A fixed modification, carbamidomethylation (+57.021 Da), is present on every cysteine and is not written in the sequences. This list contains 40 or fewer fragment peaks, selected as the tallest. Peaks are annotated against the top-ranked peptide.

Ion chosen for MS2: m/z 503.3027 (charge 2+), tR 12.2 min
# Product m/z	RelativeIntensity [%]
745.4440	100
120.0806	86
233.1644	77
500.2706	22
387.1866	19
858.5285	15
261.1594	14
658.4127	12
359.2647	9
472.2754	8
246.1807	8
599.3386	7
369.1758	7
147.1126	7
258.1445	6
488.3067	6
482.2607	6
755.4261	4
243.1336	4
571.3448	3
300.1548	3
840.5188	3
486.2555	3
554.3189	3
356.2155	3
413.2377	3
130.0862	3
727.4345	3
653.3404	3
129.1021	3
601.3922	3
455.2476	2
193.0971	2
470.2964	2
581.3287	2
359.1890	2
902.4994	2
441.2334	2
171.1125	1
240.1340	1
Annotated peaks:
mz,ion
147.1126,y1
246.1807,y2
359.2647,y3
488.3067,y4
601.3922,y5
658.4127,y6
745.4440,y7
858.5285,y8
261.1594,b2
129.1021,y1-18
130.0862,y1-17
470.2964,y4-18
727.4345,y7-18
840.5188,y8-18
233.1644,a2
171.1125,int GL
240.1340,int LSG-18
243.1336,int LE
258.1445,int LSG
300.1548,int GLE
356.2155,int LEL
387.1866,int SGLE
413.2377,int GLEL
120.0806,imm F
Match: FLSGLELVK [0.99]
Calculated mass: 1004.5906 Da
Matched intensity: 83%
Measured neutral mass: 1004.591 Da
Order taken from the database: none

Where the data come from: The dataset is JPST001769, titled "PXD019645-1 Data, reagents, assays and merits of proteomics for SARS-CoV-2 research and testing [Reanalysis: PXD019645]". The digesting enzyme was trypsin. Measured on Orbitrap Fusion Lumos.